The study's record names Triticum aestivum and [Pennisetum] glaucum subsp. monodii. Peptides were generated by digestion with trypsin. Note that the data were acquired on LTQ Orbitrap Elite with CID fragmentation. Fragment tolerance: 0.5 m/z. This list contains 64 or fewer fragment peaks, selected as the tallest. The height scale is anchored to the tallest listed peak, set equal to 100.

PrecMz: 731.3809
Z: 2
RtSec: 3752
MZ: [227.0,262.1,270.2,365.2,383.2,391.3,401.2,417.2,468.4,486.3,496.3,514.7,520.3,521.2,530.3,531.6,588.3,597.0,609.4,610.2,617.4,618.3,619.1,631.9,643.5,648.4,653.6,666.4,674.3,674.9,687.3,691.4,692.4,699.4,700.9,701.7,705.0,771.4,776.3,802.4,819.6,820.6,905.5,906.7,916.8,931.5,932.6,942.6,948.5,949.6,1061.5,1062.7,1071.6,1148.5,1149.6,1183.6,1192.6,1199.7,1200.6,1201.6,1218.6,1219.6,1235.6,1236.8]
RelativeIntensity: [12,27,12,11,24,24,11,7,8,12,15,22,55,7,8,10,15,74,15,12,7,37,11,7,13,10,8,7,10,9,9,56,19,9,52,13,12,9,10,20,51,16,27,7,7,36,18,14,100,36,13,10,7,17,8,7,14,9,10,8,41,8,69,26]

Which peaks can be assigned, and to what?
* 262.1 = y2
* 383.2 = b4-H2O
* 391.3 = y3
* 401.2 = b4
* 486.3 = a5
* 496.3 = b5-H2O
* 520.3 = y4
* 521.2 = y4 M+1
* 618.3 = y10²⁺
* 643.5 = b6
* 674.9 = y11²⁺
* 691.4 = y5
* 692.4 = y5 M+1
* 771.4 = b7
* 802.4 = y6-NH3
* 819.6 = y6
* 820.6 = y6 M+1
* 931.5 = y7-NH3
* 932.6 = y7-NH3 M+1
* 942.6 = b8
* 948.5 = y7
* 949.6 = y7 M+1
* 1061.5 = y8
* 1062.7 = y8 M+1
* 1071.6 = b9
* 1148.5 = y9
* 1149.6 = y9 M+1
* 1183.6 = b10-NH3
* 1200.6 = b10
* 1201.6 = b10 M+1
* 1218.6 = y10-NH3
* 1219.6 = y10-NH3 M+1
* 1235.6 = y10
* 1236.8 = y10 M+1

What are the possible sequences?
1) IISSIEQK[Carbamyl]EESR, 0.90

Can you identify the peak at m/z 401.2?
The m/z 401.2 peak is b4, meaning the first 4 residues (IISS), charge 1+.

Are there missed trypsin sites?
None present.

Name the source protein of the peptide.
14-3-3 domain-containing protein (CFC21_039549, A0A9R1FFN9, Triticum aestivum), residues 69 to 80; it is shared, with other genes numbering 11.